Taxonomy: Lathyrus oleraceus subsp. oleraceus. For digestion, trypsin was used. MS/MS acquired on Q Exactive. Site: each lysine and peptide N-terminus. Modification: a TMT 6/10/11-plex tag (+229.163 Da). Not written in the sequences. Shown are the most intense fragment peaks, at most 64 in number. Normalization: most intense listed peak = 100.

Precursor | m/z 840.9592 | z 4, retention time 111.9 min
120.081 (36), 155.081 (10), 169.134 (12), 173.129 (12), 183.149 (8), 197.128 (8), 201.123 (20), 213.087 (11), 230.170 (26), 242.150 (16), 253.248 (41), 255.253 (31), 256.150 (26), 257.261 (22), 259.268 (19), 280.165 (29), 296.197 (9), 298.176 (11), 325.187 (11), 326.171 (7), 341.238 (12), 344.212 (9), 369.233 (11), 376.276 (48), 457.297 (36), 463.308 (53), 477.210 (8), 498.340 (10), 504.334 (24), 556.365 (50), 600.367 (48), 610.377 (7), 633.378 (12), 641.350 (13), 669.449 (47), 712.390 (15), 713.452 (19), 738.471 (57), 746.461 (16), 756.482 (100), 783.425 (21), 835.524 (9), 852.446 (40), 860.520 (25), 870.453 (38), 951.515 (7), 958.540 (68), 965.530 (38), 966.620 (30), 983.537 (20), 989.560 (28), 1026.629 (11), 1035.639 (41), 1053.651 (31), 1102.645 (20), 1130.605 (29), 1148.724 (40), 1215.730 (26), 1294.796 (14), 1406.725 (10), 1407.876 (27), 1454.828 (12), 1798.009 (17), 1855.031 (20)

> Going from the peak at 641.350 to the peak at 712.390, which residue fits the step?
The separation is 71.040, consistent with alanine (A) at residue mass 71.037.

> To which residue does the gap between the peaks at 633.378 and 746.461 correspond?
They sit 113.083 apart, and that matches leucine or isoleucine (L/I) (residue mass 113.084).

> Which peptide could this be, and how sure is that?
TFYAASIFFEILNQFGPVQPDLEQK - high

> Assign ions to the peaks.
F immonium 120.081; whole tag 230.170; internal-PVQ 325.187; internal-PDL 326.171; y1 376.276; y2 504.334; y3 633.378; b3 641.350; b4 712.390; y4 746.461; b5 783.425; b6-H2O 852.446; b6 870.453; y6 958.540; b7-H2O 965.530; b7 983.537; b8 1130.605; b10 1406.725
Likely also present: NIVLSPLSLQLVLSIIAAGSEGPTQQQLLEFLHSK [z=5] - b2 457.297; y2 463.308; b3 556.365; y3 600.367; b4 669.449; y4 713.452; b5 756.482; y5 860.520; b7 966.620; y6 989.560; b8 1053.651; y7 1102.645; y8 1215.730; b10 1294.796; b11 1407.876; y13 1798.009; y14 1855.031